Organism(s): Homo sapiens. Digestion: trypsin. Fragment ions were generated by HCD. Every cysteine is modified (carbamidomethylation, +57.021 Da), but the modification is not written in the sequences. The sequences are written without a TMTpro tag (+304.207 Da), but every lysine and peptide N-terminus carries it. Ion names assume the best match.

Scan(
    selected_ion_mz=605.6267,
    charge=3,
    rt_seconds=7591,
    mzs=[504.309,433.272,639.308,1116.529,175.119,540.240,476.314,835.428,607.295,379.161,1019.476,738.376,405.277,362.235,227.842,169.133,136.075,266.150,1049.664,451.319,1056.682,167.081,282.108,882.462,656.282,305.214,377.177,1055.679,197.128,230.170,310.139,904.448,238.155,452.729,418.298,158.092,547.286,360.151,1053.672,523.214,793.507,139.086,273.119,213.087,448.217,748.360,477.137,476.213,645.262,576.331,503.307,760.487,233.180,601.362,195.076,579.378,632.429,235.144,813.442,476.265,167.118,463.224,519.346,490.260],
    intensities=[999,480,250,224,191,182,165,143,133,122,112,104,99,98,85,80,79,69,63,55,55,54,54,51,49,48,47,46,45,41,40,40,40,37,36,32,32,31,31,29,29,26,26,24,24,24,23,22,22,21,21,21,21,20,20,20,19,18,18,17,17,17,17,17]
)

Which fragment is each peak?
ion	m/z
Imm-Y	136.075
y1-NH3	158.092
internal-PV-CO	169.133
y1	175.119
internal-PV	197.128
internal-PD	213.087
internal-APP	266.150
y2-NH3	273.119
tag ion	305.214
internal-PPD	310.139
y3-NH3	360.151
b1	362.235
y3	377.177
a2	405.277
b2	433.272
y8-H3PO4 2+	452.729
a3	476.314
internal-PPDS(ph)	477.137
b3	504.309
y4-NH3	523.214
y4	540.240
b4	601.362
y11-H3PO4 2+	607.295
y5	639.308
y11 2+	656.282
y6	738.376
b6	813.442
y7	835.428
b7-H3PO4	882.462
y8-H3PO4	904.448
y9-H3PO4	1019.476
y10-H3PO4	1116.529

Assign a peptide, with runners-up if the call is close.
GAAPPDS(ph)PVVYSDR
Conf.: secure, 99%

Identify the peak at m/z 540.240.
Identity of m/z 540.240: y4 - the last 4 residues (YSDR), charge 1+.

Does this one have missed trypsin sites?
No missed sites.